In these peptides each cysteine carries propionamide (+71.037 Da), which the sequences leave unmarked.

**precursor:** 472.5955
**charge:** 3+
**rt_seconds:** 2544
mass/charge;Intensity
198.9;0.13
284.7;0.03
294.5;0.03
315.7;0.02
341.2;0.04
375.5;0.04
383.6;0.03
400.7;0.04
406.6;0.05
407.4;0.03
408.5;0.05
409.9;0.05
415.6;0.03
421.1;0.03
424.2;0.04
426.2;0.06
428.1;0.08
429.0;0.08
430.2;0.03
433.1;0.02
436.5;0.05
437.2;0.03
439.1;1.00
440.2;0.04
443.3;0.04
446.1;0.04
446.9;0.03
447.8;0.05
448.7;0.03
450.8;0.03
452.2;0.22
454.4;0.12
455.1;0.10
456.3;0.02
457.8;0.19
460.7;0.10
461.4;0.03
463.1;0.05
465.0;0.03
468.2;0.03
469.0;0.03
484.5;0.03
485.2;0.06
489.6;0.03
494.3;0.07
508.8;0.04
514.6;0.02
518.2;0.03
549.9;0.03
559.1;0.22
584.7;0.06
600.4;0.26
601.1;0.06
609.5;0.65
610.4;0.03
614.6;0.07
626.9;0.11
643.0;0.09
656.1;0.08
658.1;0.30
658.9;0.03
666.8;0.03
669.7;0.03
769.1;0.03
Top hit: TPTEEQTLKQLK [99%]
Modified residues: none; Elemental formula: C61H106N16O22; Theoretical neutral mass: 1414.7668 Da; Precursor error: -1.5 ppm; Explained intensity: 48%; Cleavages seen: 4 of 11; Neutral mass: 1414.765 Da; Stretches of unproven order: E5-K12
What each peak is: 198.9: b2; 429.0: b4; 430.2: b4 iso1; 439.1: y11^3; 559.1: y9^2; 600.4: y10-H2O^2; 609.5: y10^2; 658.1: y11^2

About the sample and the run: Organism of origin: Desulfovibrio falkowii. Tests whether Desulfovibrio desulfuricans strain G11 fixes CO2 through the reductive glycine pathway. Label-free proteomes of cells grown autotrophically (H2/CO2/sulphate) were compared with cells grown heterotrophically with added acetate (acetate/H2/CO2/sulphate), in biological replicates; only two heterotrophic runs are in this set. Recorded for this sample: strain: G11 (DSM 7057); material: cells; medium: heterotrophic (acetate/H2/CO2/sulphate); time: late exponential phase. Cleaved with trypsin. Mass spectrometer LTQ Orbitrap, fragmentation CID. Fragment m/z values are accurate only to about 0.5.